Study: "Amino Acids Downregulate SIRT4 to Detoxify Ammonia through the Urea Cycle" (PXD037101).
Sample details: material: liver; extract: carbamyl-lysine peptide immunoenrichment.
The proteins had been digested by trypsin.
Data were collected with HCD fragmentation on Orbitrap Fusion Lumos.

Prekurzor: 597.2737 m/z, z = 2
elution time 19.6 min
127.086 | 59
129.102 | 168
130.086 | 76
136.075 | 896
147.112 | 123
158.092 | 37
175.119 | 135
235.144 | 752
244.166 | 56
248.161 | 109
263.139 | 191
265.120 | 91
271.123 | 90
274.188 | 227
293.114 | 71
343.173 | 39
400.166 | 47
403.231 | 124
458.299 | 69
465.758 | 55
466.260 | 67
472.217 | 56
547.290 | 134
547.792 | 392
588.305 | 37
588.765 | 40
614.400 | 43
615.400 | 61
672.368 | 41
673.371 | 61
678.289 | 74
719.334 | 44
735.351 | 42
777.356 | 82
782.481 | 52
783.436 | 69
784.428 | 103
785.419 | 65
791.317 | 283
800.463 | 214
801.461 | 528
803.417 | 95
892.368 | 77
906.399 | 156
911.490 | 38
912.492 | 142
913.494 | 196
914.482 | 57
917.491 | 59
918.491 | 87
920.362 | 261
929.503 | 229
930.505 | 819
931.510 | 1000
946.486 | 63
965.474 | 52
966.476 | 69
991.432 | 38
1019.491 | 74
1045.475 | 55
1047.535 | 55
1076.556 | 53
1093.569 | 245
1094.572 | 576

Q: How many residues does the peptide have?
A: 9 residues.

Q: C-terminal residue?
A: Arginine, symbol R.

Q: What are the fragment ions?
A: 158.092 y1-NH3, 175.119 y1, 271.123 b2-NH3, 274.188 y2, 400.166 b3-NH3, 403.231 y3, 588.765 prec-NH3(2+), 678.289 y5, 777.356 y6, 791.317 b6, 892.368 a7, 906.399 y7, 920.362 b7, 1045.475 y8-NH3

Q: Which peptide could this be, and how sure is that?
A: MREVC[Carbamidomethyl]DEVR
Reliability: very high